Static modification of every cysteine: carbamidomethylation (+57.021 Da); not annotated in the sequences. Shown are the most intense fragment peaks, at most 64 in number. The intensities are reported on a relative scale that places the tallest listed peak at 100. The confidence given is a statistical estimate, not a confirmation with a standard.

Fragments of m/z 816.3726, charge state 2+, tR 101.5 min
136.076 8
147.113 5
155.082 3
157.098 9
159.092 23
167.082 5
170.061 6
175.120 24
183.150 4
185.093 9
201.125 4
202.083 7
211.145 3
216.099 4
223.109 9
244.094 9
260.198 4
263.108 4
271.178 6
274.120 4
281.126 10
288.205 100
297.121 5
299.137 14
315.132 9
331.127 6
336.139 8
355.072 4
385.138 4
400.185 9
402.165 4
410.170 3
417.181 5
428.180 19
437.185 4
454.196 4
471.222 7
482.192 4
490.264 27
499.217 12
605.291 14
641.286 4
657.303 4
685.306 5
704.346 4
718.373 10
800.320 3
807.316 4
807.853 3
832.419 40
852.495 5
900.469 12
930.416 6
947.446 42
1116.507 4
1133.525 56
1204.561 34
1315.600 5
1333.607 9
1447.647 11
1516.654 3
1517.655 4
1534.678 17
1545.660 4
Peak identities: 175.120 [y1], 288.205 [y2], 490.264 [y4], 605.291 [y5], 718.373 [y6], 832.419 [y7], 947.446 [y8], 1133.525 [y9], 1204.561 [y10], 1333.607 [y11], 1447.647 [y12], 1534.678 [y13], 185.093 [b2], 299.137 [b3], 428.180 [b4], 499.217 [b5], 800.320 [b7], 271.178 [y2-17], 930.416 [y8-17], 1116.507 [y9-17], 1315.600 [y11-18], 1517.655 [y13-17], 167.082 [b2-18], 281.126 [b3-18], 410.170 [b4-18], 482.192 [b5-17], 157.098 [a2], 400.185 [a4], 471.222 [a5], 807.853 [p-17^2+], 202.083 [internal SN], 216.099 [internal NE-28], 244.094 [internal NE], 297.121 [internal NEA-18], 315.132 [internal NEA], 331.127 [internal SNE], 402.165 [internal SNEA], 159.092 [imm(W)]
Likeliest peptide: PSNEAWDNLDSDIR [0.99]
Calculated mass: 1630.7223 Da
Error: +5.1 ppm
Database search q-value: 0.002
Measured neutral mass: 1630.731 Da
Termini: one end was not made by the enzyme
Stretches of unproven order: S11-D12

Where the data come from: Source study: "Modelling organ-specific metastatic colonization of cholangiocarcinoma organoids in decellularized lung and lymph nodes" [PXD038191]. Taxonomy: Homo sapiens. Sample details: material: decellularized lung tissue. For digestion, trypsin was used. Peptides were fragmented with HCD and the spectra were recorded on Orbitrap Fusion Lumos.